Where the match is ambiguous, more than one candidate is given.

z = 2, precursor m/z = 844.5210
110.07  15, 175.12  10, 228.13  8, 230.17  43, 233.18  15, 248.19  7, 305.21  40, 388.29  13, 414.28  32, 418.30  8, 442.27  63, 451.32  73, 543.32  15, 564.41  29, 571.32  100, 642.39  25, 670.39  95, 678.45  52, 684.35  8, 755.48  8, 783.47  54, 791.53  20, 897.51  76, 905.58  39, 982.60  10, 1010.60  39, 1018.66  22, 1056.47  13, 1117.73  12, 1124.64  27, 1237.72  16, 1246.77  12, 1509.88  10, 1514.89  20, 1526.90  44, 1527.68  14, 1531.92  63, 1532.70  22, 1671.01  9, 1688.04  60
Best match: [TMTpro]-HEVININLK[TMTpro], 99%
Modifications: a TMTpro tag on the N-terminus and a TMTpro tag on K9; Molecular formula: C64[13C]14H132N16[15N]4O20; Intensity explained: 76%; Bonds covered: 8 of 8; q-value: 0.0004; From protein: Glutathione S-transferase omega-1 (GSTO1, P78417); Organism: Homo sapiens
What each peak is:
110.07  15 immonium H, 175.12  10 ?, 228.13  8 IN internal, 230.17  43 ?, 233.18  15 ?, 248.19  7 ?, 305.21  40 tag ion, 388.29  13 ?, 414.28  32 a1, 418.30  8 ?, 442.27  63 b1, 451.32  73 y1, 543.32  15 a2, 564.41  29 y2, 571.32  100 b2, 642.39  25 a3, 670.39  95 b3, 678.45  52 y3, 684.35  8 ?, 755.48  8 a4, 783.47  54 b4, 791.53  20 y4, 897.51  76 b5, 905.58  39 y5, 982.60  10 a6, 1010.60  39 b6, 1018.66  22 y6, 1056.47  13 ?, 1117.73  12 y7, 1124.64  27 b7, 1237.72  16 b8, 1246.77  12 y8, 1509.88  10 ?, 1514.89  20 ?, 1526.90  44 ?, 1527.68  14 ?, 1531.92  63 ?, 1532.70  22 ?, 1671.01  9 ?, 1688.04  60 prec

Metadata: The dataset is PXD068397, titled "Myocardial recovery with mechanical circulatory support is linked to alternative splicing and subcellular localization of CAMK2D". The sample comes from Homo sapiens. Digestion of the proteins employed trypsin. MS used: Q Exactive HF-X. Where isotope peaks gave a fragment's charge, it was converted to its singly charged m/z.